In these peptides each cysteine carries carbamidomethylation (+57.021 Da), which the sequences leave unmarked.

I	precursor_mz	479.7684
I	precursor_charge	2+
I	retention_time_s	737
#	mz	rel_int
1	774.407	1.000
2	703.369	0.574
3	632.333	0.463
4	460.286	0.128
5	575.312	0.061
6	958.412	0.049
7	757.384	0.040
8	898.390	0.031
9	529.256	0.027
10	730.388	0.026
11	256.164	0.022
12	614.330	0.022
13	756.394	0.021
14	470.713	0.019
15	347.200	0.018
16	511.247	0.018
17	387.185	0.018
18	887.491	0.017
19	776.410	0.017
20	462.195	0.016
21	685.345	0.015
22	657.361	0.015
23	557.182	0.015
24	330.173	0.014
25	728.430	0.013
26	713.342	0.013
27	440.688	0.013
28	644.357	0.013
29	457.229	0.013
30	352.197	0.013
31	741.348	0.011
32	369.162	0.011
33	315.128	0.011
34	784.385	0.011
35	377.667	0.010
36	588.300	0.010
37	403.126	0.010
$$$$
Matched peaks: y3 +TAR (347.200); y4 +L (460.286); y5 +D (575.312); y6 +G (632.333); y7 +A (703.369); y8 +A (774.407); y9 +L (887.491); b3 +ALA (256.164); y3-NH3 (330.173); y8-H2O (756.394); y8-NH3 (757.384); int. AAGD (315.128); int. GDLT (387.185)
Sequences that fit: {"ALAAGDLTAR": 0.99}
Modified residues: none; Molecular formula: C40H71N13O14; Calculated mass: 957.5243 Da; Bond coverage: 7 of 9; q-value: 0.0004; Protein: Methyl-accepting chemotaxis protein McpR, putative (CC_2810, Q9A4M0); Location: 133-142; Measured neutral mass: 957.522 Da

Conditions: Protein digestion was performed with trypsin. Measured on timsTOF Pro.